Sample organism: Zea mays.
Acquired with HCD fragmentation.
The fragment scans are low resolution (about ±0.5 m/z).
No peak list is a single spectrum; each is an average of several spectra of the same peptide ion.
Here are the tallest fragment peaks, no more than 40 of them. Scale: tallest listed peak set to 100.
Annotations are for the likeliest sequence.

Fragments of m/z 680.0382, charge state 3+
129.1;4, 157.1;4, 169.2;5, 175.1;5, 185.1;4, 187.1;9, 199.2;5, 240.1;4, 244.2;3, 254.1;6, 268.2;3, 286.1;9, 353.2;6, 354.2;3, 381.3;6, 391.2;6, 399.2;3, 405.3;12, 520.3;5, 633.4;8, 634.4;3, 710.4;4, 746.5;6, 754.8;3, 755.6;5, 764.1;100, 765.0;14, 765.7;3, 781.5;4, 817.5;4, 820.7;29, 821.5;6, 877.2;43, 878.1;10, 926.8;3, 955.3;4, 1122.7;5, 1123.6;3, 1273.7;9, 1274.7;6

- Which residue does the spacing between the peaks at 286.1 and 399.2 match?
  The separation is 113.1, consistent with leucine or isoleucine (L/I) at residue mass 113.1.

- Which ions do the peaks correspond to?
  157.1  y1-H2O
169.2  b2-H2O
175.1  y1
187.1  b2
268.2  b3-H2O
286.1  b3
381.3  b4-H2O
399.2  b4
405.3  y3
520.3  y4
633.4  y5
634.4  y5 iso1
746.5  y6
764.1  y13^2+
820.7  y14^2+
877.2  y15^2+
926.8  y16^2+
955.3  y17^2+
1273.7  y11

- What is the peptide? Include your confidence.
  EGVLIPRPETEAIIDMVR (almost certain)

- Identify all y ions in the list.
  y1, y3, y4, y5, y6, y11, y13, y14, y15, y16 and y17.